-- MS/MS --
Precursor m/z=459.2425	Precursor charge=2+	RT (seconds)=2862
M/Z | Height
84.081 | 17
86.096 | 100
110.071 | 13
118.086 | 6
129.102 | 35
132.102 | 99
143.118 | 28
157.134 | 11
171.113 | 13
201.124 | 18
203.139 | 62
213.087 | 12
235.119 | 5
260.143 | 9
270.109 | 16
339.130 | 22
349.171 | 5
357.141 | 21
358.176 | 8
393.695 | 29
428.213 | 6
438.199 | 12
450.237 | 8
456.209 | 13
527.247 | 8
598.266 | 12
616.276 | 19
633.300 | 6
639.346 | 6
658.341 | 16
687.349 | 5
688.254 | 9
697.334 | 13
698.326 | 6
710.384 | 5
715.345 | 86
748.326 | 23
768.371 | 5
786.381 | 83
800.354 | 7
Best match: KMPDGSVAL - secure, 99%
Modifications: none | Formula: C39H68N10O13S | Calculated monoisotopic mass: 916.4688 Da | Mass error: +1.8 ppm | Matched intensity: 78% | Observed mass: 916.470 Da | Order not shown by the fragments: K1-M2, P3-S6
Peak labels: imm K-NH3 = 84.081; imm L/I = 86.096; y1 = 132.102; int(VA-CO) = 143.118; int(VA) = 171.113; y2 = 203.139; int(PD) = 213.087; b2 = 260.143; int(PDG) = 270.109; b7-H2O++ = 349.171; int(PDGS) = 357.141; b7++ = 358.176; b8++ = 393.695; precursor-H2O++ = 450.237; int(PDGSV) = 456.209; int(PDGSVA) = 527.247; b6-H2O = 598.266; b6 = 616.276; y7 = 658.341; a7 = 687.349; b7-H2O = 697.334; b7 = 715.345; b8-H2O = 768.371; b8 = 786.381

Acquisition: The sample analysed here came from Homo sapiens. Conditions of this sample: run type: fraction series; strain: SK-N-MC expressing HLA-A*02:01; material: cells; health: Ewing sarcoma; treatment: interferon gamma; dose: 100 IU/mL; time: 24 h; extract: HLA class I peptides (bb7.2 immunoprecipitation); fraction: 6. Digestion: none; peptides measured without protease treatment. These are HCD spectra acquired on Orbitrap Fusion.